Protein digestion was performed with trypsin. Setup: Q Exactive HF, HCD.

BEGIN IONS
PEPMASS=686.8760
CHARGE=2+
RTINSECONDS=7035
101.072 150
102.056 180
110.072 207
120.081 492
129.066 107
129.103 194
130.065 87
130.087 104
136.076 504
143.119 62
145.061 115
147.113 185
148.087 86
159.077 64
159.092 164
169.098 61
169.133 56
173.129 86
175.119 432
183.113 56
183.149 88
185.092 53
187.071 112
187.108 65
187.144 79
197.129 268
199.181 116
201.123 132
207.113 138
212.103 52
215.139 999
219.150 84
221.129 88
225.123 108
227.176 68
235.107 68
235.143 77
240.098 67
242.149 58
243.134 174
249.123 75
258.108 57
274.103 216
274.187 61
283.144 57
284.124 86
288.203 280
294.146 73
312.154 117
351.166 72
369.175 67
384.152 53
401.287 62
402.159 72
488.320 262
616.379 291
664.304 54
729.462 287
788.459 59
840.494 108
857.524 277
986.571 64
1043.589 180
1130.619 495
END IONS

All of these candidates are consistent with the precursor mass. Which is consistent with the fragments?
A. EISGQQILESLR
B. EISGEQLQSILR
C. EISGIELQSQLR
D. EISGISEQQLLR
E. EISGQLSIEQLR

Chosen: B (EISGEQLQSILR). Match counts for b and y ions: 6 for A, 11 for B, 6 for C, 7 for D and 6 for E.

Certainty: secure
Peak assignments: y1+ +R = 175.119, y2+ +L = 288.203, y3+ +I = 401.287, y4+ +S = 488.320, y5+ +Q = 616.379, y6+ +L = 729.462, y7+ +Q = 857.524, y8+ +E = 986.571, y9+ +G = 1043.589, y10+ +S = 1130.619, b2+ +EI = 243.134, y7-NH3+ = 840.494, b2-H2O+ = 225.123, b3-H2O+ = 312.154, b4-H2O+ = 369.175, a1+ = 102.056, a2+ = 215.139, internal-SG = 145.061, internal-GE-CO = 159.077, internal-IS-CO = 173.129, internal-IS-H2O = 183.113, internal-GE = 187.071, internal-IL-CO = 199.181, internal-IS = 201.123, internal-IL = 227.176, internal-EQ-H2O = 240.098, internal-QL = 242.149, internal-EQ = 258.108, internal-SGE = 274.103, Imm-Q = 101.072